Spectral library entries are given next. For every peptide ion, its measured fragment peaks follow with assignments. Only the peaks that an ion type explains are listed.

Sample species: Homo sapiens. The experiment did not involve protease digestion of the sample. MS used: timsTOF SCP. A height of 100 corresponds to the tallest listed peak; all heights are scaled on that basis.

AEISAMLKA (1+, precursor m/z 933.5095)
290.122 6 internal SAM
331.237 5 y3
383.195 21 b4-H2O
401.206 15 b4
403.201 24 internal ISAM
444.248 16 a5
454.230 33 b5-H2O
462.277 20 y4
472.243 58 b5
516.287 12 y5-NH3
533.310 18 y5
575.289 3 a6
585.270 36 b6-H2O
603.283 100 b6
620.342 15 y6
698.352 13 b7-H2O
716.368 21 b7
733.430 16 y7
844.447 4 b8
862.470 7 y8
915.497 4 parent-H2O
Match probability: 0.99

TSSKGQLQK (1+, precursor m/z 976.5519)
299.172 10 internal GQL
388.258 13 y3
461.240 11 b5
516.316 26 y4
561.307 13 a6
572.267 13 b6-NH3
573.338 84 y5
589.289 49 b6
674.382 11 a7
701.427 17 y6
702.383 81 b7
788.465 52 y7
812.433 15 b8-H2O
830.438 79 b8
858.486 6 y8-NH3
958.531 21 parent-H2O
959.530 100 parent-NH3
Match probability: 0.99

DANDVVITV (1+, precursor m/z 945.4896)
301.118 8 b3
314.177 5 internal DVV
398.129 4 b4-H2O
413.283 6 y4-H2O
416.141 72 b4
428.216 9 internal NDVV
431.290 4 y4
487.219 55 a5
497.199 18 b5-H2O
498.183 7 b5-NH3
515.212 96 b5
586.285 10 a6
596.268 16 b6-H2O
597.252 25 b6-NH3
614.280 100 b6
699.361 7 a7
710.346 20 b7-NH3
727.366 15 b7
811.381 5 b8-NH3
828.416 17 b8
Match probability: 0.99

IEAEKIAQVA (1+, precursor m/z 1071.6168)
314.175 14 b3
412.255 7 internal IAQV
415.223 20 a4
443.222 20 b4
571.311 81 b5
629.402 24 y6
656.393 18 a6
666.390 57 b6-H2O
667.381 17 b6-NH3
684.393 100 b6
755.431 86 b7
758.440 8 y7
829.470 9 y8
865.474 11 b8-H2O
883.492 90 b8
982.568 57 b9
Match probability: 0.99

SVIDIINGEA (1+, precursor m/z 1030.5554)
229.121 4 internal ID
258.113 3 y3-H2O
300.193 6 b3
328.190 5 internal VID
342.205 8 internal IDI
414.197 6 internal INGE
415.221 75 b4
500.306 32 a5
503.246 8 y5
510.291 57 b5-H2O
528.304 100 b5
616.328 4 y6
623.379 12 b6-H2O
641.388 28 b6
738.404 6 b7-NH3
795.423 4 b8-NH3
812.458 13 b8
827.411 4 y8-NH3
844.444 3 y8
941.505 5 b9
1012.552 5 parent-H2O
Match probability: 0.99